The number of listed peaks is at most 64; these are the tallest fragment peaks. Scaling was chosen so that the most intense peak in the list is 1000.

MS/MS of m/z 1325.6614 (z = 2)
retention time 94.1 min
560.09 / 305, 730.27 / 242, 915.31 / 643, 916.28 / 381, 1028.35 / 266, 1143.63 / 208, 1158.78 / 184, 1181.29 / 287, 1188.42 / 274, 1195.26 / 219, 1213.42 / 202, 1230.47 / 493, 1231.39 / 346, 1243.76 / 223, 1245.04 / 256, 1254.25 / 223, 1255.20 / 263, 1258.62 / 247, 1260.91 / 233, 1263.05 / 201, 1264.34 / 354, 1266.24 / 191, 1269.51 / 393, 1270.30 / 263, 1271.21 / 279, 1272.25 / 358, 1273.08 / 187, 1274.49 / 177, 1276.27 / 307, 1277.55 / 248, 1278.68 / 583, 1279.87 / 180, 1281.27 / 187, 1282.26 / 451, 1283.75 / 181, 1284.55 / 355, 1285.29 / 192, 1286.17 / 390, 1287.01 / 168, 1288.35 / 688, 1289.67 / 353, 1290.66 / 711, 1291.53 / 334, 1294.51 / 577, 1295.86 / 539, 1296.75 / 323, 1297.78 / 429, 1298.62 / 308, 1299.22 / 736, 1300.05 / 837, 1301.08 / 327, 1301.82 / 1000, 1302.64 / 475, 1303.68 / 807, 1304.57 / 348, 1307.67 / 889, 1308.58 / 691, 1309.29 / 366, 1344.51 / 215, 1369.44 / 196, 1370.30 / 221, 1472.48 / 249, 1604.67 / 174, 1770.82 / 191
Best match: LSGMEISDLTMELSDLGQGLTQGVR [30%]; or LSGMEISDLTMELSDIGQGLTQGVR [30%]; or LSGMEISDLTMELSDLGQGITQGVR [30%]
Mass alone cannot separate the I and L versions.
Neutral mass: 2649.308 Da
Labelled peaks, taking the likeliest candidate: 560.09 [y5] | 730.27 [y7] | 915.31 [y9] | 1028.35 [y10] | 1143.63 [y11] | 1230.47 [y12] | 1472.48 [y14] | 1213.42 [y12-NH3] | 1604.67 [b15-H2O] | 916.28 [y9 13C] | 1231.39 [y12 13C]

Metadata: Digestion of the proteins employed trypsin. Precursor fragmentation: CID. Expect fragment mass errors of up to 0.5 m/z.